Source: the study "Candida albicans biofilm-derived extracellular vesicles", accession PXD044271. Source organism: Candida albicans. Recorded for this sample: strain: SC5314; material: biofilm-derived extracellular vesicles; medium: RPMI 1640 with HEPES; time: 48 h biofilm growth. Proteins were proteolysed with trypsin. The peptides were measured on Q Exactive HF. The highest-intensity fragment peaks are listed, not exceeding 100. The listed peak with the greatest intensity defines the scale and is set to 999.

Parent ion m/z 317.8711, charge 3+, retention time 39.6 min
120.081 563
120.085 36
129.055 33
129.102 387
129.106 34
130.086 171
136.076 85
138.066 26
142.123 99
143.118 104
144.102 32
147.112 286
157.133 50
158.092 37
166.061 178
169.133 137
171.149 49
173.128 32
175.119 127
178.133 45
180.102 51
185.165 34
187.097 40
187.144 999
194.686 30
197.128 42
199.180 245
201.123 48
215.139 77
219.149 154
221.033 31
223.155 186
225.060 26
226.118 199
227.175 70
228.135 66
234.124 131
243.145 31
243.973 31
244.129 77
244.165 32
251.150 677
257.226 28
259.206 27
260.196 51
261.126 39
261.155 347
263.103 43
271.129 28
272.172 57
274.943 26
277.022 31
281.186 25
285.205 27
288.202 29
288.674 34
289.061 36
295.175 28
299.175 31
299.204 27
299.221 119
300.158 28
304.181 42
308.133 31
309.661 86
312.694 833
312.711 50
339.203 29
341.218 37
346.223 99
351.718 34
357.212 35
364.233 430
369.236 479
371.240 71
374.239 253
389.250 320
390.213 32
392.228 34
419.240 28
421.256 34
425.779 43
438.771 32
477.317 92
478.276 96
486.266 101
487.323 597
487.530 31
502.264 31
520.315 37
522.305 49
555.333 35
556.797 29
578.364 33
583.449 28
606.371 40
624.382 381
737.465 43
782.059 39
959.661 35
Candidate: TIIHLINK (99%)
Theoretical neutral mass: 950.5913 Da; Backbone bonds with an ion: 7 of 7; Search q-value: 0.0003; From protein: Alpha-1,4 glucan phosphorylase (GPH1, A0A1D8PQQ3); Position in protein: 679-686; Protein's organism: Candida albicans; Observed mass: 950.591 Da; Order not fixed by the main ion series: none
Matched peaks: {"y1": 147.11, "y2": 261.16, "y3": 374.24, "y4": 487.32, "y4²⁺": 244.17, "y5": 624.38, "y5²⁺": 312.69, "y6": 737.47, "y6²⁺": 369.24, "y7²⁺": 425.78, "b2": 215.14, "b5": 578.36, "y1-H2O": 129.10, "y1-NH3": 130.09, "y2-H2O": 243.15, "y2-NH3": 244.13, "y3-NH3": 357.21, "y5-NH3²⁺": 304.18, "b2-H2O": 197.13, "a2": 187.14, "II-CO internal": 199.18, "IH-CO internal": 223.16, "II internal": 227.18, "IN internal": 228.14, "IH internal": 251.15, "LIN internal": 341.22, "IIH internal": 364.23, "IIHL internal": 477.32, "HLIN internal": 478.28}